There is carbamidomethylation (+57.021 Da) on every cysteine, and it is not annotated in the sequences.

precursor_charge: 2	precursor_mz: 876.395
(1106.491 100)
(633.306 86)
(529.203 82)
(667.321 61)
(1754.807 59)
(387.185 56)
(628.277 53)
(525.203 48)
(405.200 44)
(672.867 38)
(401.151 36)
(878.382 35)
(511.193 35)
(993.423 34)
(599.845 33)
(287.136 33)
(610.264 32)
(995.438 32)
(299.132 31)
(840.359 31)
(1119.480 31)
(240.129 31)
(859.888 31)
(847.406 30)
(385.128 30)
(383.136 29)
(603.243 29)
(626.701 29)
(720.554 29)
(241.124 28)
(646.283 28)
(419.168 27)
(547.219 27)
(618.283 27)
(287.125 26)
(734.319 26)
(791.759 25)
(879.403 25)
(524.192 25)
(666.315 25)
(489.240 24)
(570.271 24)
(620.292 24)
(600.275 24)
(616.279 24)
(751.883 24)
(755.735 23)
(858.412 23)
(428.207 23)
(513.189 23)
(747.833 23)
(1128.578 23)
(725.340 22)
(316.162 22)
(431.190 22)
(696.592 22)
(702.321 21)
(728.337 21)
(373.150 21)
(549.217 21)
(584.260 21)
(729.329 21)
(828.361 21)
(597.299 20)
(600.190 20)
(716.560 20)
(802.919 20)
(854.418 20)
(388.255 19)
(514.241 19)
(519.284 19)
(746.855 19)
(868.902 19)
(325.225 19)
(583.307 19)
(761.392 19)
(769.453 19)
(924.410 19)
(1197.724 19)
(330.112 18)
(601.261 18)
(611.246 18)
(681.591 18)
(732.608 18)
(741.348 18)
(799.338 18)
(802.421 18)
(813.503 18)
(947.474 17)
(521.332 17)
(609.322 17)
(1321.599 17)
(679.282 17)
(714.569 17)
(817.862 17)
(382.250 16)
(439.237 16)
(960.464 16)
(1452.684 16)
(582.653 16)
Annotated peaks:
mz,ion
405.200,y3 +EKE
633.306,y5 +DI
878.382,y7 +NM
993.423,y8 +D
1106.491,y9 +L
667.321,y11^2 +QV
419.168,b4
547.219,b5 +Q
646.283,b6 +V
1119.480,b10
387.185,y3-H2O
616.279,y5-NH3
431.190,y7-NH3^2
330.112,b3-H2O
401.151,b4-H2O
529.203,b5-H2O
628.277,b6-H2O
741.348,b7-H2O
287.136,internal SAQ
Best candidate: EMSAQVLDNMDIEKE
Confidence: 99%
Lower-ranked matches: n/a
Mods: none
Molecular formula: C71H118N18O29S2
Explained intensity: 30%
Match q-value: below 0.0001
Protein's organism: Caulobacter vibrioides
Residues the ladder does not order: E1-A4, N9-M10, D11-I12, E13-E15

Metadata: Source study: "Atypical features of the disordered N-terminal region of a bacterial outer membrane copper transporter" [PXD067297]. Taxon: Caulobacter vibrioides NA1000. Conditions of this sample: strain: NA1000; medium: PYE. Peptides were generated by digestion with trypsin. Measurements were performed with timsTOF Pro as the instrument.